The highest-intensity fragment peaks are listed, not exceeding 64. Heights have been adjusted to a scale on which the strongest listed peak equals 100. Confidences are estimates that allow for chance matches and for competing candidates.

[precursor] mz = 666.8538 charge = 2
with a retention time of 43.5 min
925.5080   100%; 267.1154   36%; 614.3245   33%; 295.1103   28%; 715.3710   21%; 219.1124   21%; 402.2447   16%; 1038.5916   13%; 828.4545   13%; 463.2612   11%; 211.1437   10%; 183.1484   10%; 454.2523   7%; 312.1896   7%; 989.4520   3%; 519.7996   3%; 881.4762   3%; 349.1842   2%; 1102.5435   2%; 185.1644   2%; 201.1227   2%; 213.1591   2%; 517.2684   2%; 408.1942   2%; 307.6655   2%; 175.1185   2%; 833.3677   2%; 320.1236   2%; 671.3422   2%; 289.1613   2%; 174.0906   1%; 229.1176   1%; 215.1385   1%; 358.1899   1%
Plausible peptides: {"YMLPLTPDLGGR": "very high"}
Calculated monoisotopic mass: 1331.6908 Da
Bond coverage: 9 of 11
Protein match: Alpha,alpha-trehalose-phosphate synthase [UDP-forming] 5 (TPS5, O23617)
Residues: 160-171
Taxon: Arabidopsis thaliana
Measured neutral mass: 1331.693 Da
Termini: one end was not made by the enzyme
Peaks accounted for:
925.5080   100% <y9>; 267.1154   36% <a2>; 614.3245   33% <y6>; 295.1103   28% <b2>; 715.3710   21% <y7>; 219.1124   21% <n/a>; 402.2447   16% <y4>; 1038.5916   13% <y10>; 828.4545   13% <y8>; 463.2612   11% <y9 2+>; 211.1437   10% <int(LP)>; 183.1484   10% <int(LP-CO)>; 454.2523   7% <y9-H2O 2+>; 312.1896   7% <int(PLT)>; 989.4520   3% <n/a>; 519.7996   3% <y10 2+>; 881.4762   3% <n/a>; 349.1842   2% <y7-H2O 2+>; 1102.5435   2% <n/a>; 185.1644   2% <n/a>; 201.1227   2% <int(DL-CO)>; 213.1591   2% <n/a>; 517.2684   2% <y5>; 408.1942   2% <b3>; 307.6655   2% <y6 2+>; 175.1185   2% <y1>; 833.3677   2% <n/a>; 320.1236   2% <n/a>; 671.3422   2% <n/a>; 289.1613   2% <y3>; 174.0906   1% <n/a>; 229.1176   1% <int(DL)>; 215.1385   1% <int(LT)>; 358.1899   1% <y7 2+>

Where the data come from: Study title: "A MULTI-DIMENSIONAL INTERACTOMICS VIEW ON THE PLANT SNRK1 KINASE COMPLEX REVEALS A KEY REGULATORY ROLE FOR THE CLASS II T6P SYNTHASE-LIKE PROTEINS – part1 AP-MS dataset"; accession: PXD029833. Sample organism: Arabidopsis thaliana. Digestion of the proteins employed trypsin.